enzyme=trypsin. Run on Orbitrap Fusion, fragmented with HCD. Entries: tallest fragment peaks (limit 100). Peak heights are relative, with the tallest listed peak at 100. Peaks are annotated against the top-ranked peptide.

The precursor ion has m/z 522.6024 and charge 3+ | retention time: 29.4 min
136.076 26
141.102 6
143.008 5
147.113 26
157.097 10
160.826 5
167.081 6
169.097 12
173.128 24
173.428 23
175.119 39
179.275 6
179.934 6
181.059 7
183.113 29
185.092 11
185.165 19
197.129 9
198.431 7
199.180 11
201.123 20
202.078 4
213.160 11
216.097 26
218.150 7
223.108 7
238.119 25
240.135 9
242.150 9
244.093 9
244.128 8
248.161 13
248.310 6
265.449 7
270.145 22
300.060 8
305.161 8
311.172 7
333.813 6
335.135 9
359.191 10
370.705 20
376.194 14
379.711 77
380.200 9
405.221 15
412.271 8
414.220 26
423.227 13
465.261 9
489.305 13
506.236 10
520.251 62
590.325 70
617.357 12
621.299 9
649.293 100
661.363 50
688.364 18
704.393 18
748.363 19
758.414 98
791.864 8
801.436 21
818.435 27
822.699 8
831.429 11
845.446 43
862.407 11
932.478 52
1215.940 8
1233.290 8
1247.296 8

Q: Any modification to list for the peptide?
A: None.

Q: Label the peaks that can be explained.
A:
147.113,y1
248.161,y2
359.191,y3-NH3
405.221,b3
489.305,y4
520.251,b4
617.357,y5
621.299,a5
649.293,b5
704.393,y6
748.363,b6
818.435,y7
862.407,b7

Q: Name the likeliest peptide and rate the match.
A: RTFDEVNSQLQTK (confidence 0.99)

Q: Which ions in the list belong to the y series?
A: y1, y2, y4, y5, y6 and y7.

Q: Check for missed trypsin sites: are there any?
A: 1 in total, after R1.